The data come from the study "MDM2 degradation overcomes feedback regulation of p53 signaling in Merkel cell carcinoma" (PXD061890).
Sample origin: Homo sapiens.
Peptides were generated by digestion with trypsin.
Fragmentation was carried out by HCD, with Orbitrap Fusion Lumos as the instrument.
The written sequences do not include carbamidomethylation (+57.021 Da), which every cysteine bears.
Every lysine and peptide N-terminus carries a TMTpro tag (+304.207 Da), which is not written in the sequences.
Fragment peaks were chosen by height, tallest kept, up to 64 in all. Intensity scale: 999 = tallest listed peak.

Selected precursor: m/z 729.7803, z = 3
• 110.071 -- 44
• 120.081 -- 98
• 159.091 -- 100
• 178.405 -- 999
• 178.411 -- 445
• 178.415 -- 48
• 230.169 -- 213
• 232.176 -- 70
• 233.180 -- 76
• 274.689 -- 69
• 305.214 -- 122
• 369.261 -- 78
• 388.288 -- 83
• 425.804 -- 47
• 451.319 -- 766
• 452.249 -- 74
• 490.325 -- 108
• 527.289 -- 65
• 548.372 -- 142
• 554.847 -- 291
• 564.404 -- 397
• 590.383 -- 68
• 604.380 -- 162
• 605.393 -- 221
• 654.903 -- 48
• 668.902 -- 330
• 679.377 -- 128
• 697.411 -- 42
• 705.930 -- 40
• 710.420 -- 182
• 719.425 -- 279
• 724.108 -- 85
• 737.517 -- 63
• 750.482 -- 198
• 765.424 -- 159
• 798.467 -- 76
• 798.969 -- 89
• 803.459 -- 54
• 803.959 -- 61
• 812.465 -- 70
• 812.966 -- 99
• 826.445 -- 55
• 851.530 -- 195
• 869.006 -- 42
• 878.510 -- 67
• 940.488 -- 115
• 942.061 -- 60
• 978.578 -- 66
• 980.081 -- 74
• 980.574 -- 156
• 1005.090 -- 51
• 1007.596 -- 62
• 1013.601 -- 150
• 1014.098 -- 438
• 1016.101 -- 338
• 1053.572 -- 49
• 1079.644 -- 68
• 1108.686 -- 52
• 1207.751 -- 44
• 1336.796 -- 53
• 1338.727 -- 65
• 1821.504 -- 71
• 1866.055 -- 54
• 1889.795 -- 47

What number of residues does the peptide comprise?
10 residues.

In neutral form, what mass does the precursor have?
Using (m/z − 1.00728) × 3, the mass is 2186.319 Da.

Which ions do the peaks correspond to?
* 451.319 = y1 +K
* 564.404 = y2 +L
* 750.482 = y3 +W
* 851.530 = y4 +T
* 980.574 = y5 +E
* 1079.644 = y6 +V
* 737.517 = b1 +K
* 369.261 = b1 2+
* 425.804 = b2 2+ +I
* 490.325 = b3 2+ +E
* 1108.686 = b4 +E
* 554.847 = b4 2+
* 1207.751 = b5 +V
* 604.380 = b5 2+
* 1336.796 = b6 +E
* 668.902 = b6 2+
* 719.425 = b7 2+ +T
* 812.465 = b8 2+ +W
* 869.006 = b9 2+ +L
* 710.420 = b7-H2O 2+
* 803.459 = b8-H2O 2+
* 803.959 = b8-NH3 2+
* 724.108 = p-NH3 3+
* 159.091 = immonium W
* 305.214 = intact tag
* 812.966 = b8 2+ iso1

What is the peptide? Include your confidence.
#1 KIEEVETWLK: 0.99